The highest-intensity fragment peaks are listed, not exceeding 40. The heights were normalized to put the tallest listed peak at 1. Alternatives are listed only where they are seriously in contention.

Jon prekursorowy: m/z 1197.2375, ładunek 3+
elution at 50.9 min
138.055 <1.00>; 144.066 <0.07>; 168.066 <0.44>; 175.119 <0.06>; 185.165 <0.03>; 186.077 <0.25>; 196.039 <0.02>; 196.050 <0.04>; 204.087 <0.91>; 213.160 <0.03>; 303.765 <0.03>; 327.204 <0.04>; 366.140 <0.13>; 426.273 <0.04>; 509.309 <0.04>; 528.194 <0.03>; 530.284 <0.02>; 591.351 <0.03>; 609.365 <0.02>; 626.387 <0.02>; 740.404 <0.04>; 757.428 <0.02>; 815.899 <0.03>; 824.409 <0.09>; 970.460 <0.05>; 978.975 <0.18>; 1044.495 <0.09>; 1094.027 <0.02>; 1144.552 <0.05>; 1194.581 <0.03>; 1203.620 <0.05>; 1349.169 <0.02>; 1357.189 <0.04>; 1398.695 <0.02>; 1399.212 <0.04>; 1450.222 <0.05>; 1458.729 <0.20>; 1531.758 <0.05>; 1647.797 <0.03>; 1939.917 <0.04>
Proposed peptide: VLN(+876.32)VTVMPPDQC(+57.02)RPNSVC(+57.02)TGVLTR (90%)
Mods: an N-glycan of composition HexNAc2Hex2Fuc1 on N3, carbamidomethylation on C12 and carbamidomethylation on C18
Formula: C147H249N37O60S3
Mass error: +4.8 ppm
Explained intensity: 93%
Bonds covered: 9 of 23
Protein: Azurocidin (AZU1, A0A3Q2HZX9)
Location: 168-191
Precursor neutral mass: 3588.691 Da
Stretches of unproven order: V1-L2, P8-D10, Q11-R13, P14-T23
Fragment assignments: 138.055 (oxonium HexNAc fragment) | 144.066 (oxonium HexNAc fragment) | 168.066 (oxonium HexNAc-2H2O) | 175.119 (y1) | 185.165 (a2) | 186.077 (oxonium HexNAc-H2O) | 204.087 (oxonium HexNAc) | 213.160 (b2) | 327.204 (b3) | 366.140 (oxonium HexHexNAc) | 426.273 (b4) | 509.309 (b5-H2O) | 528.194 (oxonium Hex2HexNAc) | 609.365 (b6-NH3) | 626.387 (b6) | 740.404 (b7-NH3) | 757.428 (b7) | 815.899 (y14-NH3 2+) | 824.409 (y14 2+) | 970.460 (y17-NH3 2+) | 978.975 (y17 2+) | 1044.495 (y18 2+) | 1094.027 (y19 2+) | 1144.552 (y20 2+) | 1203.620 (y11) | 1357.189 (Y0 2+) | 1458.729 (Y1 2+) | 1531.758 (Y1+Fuc 2+) | 1647.797 (y14) | 1939.917 (y17-NH3)

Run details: This sample is of Equus caballus origin. Recorded for this sample: material: dental pulp of cheek tooth; extract: guanidine hydrochloride extract. For digestion, trypsin was used. Tandem mass spectra were obtained on Q Exactive HF.